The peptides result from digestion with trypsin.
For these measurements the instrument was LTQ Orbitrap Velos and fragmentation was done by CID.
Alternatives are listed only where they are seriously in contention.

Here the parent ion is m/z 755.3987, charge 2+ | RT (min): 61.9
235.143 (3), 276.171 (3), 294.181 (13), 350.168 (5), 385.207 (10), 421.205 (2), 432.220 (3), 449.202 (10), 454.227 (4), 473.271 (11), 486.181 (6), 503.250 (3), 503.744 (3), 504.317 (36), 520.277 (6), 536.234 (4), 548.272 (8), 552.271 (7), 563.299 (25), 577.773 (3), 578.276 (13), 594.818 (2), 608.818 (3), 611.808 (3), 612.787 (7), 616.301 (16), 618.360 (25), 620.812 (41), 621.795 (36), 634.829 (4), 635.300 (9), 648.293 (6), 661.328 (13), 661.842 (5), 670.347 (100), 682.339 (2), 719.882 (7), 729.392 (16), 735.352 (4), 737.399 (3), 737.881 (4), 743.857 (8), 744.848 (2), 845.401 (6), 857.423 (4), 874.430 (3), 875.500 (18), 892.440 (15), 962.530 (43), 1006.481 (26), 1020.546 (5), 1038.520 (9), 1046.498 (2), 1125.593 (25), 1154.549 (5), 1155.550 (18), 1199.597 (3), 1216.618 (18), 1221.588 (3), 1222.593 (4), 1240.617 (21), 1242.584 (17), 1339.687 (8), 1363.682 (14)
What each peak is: 294.181 y2, 504.317 y4, 618.360 y5, 875.500 y7, 962.530 y8, 1125.593 y9, 563.299 y9++, 1240.617 y10, 620.812 y10++, 1339.687 y11, 670.347 y11++, 719.882 y12++, 385.207 b4, 548.272 b5, 635.300 b6, 892.440 b8, 1006.481 b9, 503.744 b9++, 552.271 b10++, 1216.618 b11, 608.818 b11++, 1363.682 b12, 276.171 y2-H2O, 729.392 y6-H2O, 611.808 y10-H2O++, 874.430 b8-H2O, 1199.597 b11-NH3, 520.277 a5, 454.227 int ENPL
Match: AVVDYSKENPLFK, probability 99%
Share of listed intensity explained: 67%
Cleavages seen: 11 of 12
Order not shown by the fragments: K7-E8